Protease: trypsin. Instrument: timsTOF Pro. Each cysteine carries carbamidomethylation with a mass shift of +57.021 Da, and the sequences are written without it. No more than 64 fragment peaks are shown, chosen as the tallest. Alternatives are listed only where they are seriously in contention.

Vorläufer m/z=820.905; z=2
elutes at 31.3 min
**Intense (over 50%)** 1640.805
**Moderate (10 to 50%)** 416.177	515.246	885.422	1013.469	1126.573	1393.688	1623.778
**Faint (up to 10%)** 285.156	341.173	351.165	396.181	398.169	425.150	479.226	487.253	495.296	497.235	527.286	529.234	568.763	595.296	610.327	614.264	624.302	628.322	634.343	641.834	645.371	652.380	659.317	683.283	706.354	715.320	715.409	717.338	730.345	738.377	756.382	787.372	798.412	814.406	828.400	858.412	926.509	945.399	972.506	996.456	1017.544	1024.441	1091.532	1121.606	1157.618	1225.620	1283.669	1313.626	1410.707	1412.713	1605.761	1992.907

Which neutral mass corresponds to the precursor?
Neutral mass = 2 × (m/z − 1.00728) = 1639.795 Da.

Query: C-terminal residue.
Histidine (H).

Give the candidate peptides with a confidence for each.
- TEQGVIQGLTSHYAH (confidence 0.99)

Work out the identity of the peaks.
285.156  int. QGV
398.169  b4-H2O
416.177  b4
487.253  a5
497.235  b5-H2O
515.246  b5
610.327  b6-H2O
614.264  y5
628.322  b6
641.834  y12++
715.320  y6
738.377  b7-H2O
756.382  b7
828.400  y7
885.422  y8
926.509  b9
996.456  y9-NH3
1013.469  y9
1126.573  y10
1225.620  y11
1393.688  y13-NH3
1410.707  y13
1640.805  precursor

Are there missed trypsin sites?
No missed cleavages.

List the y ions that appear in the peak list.
y5, y6, y7, y8, y9, y10, y11, y12 and y13.

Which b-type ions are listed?
b4, b5, b6, b7 and b9.

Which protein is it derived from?
RagB/SusD family nutrient uptake outer membrane protein (BKM63_21545, A0A1J7BMR0), residues 41 to 55; number of other genes with the same peptide: 1.